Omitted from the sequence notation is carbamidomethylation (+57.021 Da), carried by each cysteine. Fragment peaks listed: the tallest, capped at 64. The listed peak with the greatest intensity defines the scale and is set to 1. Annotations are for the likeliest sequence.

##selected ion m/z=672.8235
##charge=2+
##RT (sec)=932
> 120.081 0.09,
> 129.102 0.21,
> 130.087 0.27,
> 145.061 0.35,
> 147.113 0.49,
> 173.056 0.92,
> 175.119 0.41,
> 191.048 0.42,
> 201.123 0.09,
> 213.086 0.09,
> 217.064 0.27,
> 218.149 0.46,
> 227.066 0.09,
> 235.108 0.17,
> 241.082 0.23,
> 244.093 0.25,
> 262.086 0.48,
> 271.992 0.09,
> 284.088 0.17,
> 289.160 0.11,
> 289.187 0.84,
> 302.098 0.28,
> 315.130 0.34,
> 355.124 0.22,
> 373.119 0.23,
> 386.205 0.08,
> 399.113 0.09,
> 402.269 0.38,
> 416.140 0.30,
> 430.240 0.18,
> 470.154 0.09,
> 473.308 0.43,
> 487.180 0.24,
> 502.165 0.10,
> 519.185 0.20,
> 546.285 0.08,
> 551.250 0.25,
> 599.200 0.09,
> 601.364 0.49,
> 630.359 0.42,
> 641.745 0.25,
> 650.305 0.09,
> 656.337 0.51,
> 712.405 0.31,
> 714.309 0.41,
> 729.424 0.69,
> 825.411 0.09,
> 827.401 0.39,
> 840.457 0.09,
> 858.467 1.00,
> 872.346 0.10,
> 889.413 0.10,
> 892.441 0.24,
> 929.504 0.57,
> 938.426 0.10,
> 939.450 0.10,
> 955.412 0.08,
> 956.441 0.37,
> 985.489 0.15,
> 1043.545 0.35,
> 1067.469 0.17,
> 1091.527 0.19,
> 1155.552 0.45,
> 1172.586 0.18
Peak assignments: 147.113 is y1 | 218.149 is y2 | 289.187 is y3 | 402.269 is y4 | 473.308 is y5 | 601.364 is y6 | 729.424 is y7 | 858.467 is y8 | 929.504 is y9 | 1043.545 is y10 | 1172.586 is y11 | 173.056 is b1 | 302.098 is b2 | 416.140 is b3 | 487.180 is b4 | 872.346 is b7 | 129.102 is y1-18 | 130.087 is y1-17 | 201.123 is y2-17 | 712.405 is y7-17 | 840.457 is y8-18 | 1155.552 is y11-17 | 284.088 is b2-18 | 399.113 is b3-17 | 470.154 is b4-17 | 599.200 is b5-17 | 145.061 is a1 | 244.093 is int. EN | 315.130 is int. ENA
Suggested sequence: (carb)-EENAEQQALAAK (confidence 0.99)
Formula: C54H89N17O23 | Mass error: +0.5 ppm | Share of listed intensity explained: 58% | Backbone bonds with an ion: 11 of 11 | From protein: Structural maintenance of chromosomes protein 3 (SMC3, Q9UQE7) | Protein positions: 475-486 | Neutral mass: 1343.632 Da | Order not shown by the fragments: none

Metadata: Organism(s): Homo sapiens. Sample conditions: run type: fraction series; strain: HEK293; material: cells; fraction: 03. The digesting enzyme was trypsin. Ion dissociation was performed by HCD.